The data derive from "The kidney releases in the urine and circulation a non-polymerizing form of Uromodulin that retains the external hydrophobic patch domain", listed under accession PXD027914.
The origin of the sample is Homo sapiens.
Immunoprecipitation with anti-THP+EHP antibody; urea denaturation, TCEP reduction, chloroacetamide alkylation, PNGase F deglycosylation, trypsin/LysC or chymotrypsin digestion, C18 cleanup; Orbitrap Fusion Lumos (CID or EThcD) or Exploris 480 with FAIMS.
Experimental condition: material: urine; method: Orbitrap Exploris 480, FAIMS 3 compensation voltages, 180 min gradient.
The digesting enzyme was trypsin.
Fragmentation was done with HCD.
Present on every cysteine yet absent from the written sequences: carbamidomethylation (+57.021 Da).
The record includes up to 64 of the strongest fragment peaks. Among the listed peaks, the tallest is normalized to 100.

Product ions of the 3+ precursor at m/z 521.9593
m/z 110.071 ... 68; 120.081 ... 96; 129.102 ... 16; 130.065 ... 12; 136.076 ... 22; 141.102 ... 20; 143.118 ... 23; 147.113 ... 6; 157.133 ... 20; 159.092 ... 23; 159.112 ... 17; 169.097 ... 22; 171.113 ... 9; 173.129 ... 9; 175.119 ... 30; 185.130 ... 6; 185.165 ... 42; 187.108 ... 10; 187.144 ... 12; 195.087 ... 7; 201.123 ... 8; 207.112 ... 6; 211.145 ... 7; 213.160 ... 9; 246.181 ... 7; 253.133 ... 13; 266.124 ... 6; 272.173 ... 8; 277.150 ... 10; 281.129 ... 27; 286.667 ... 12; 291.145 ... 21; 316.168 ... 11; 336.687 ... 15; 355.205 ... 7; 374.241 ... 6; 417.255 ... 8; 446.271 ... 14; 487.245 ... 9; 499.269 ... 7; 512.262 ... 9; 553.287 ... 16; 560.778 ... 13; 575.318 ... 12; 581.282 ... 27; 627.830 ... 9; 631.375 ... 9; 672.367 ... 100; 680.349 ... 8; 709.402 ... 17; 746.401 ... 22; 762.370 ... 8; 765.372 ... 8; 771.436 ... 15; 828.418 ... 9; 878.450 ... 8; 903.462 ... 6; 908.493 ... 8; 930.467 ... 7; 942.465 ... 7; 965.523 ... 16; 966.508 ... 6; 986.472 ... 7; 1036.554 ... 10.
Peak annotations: 175.119 = y1+ +R, 446.271 = y4+ +AVT, 575.318 = y5+ +E, 672.367 = y6+ +P, 336.687 = y6++, 771.436 = y7+ +V, 908.493 = y8+ +H, 965.523 = y9+ +G, 1036.554 = y10+ +A, 627.830 = y12++ +AF, 213.160 = b2+ +VL, 185.165 = a2+, 141.102 = int. PA-CO, 143.118 = int. AV-CO, 169.097 = int. PA, 171.113 = int. AV, 173.129 = int. VT-CO, 195.087 = int. GH, 201.123 = int. VT, 211.145 = int. LP, 266.124 = int. AGH, 316.168 = int. PAF, 581.282 = int. PAFAGH, 110.071 = H immonium, 120.081 = F immonium
Possible sequences: {"VLPAFAGHVPEAVTR": "99%"}
Molecular formula: C72H114N20O19
Share of listed intensity explained: 57%
Bond coverage: 10 of 14
Peptide ends: one end was not made by the enzyme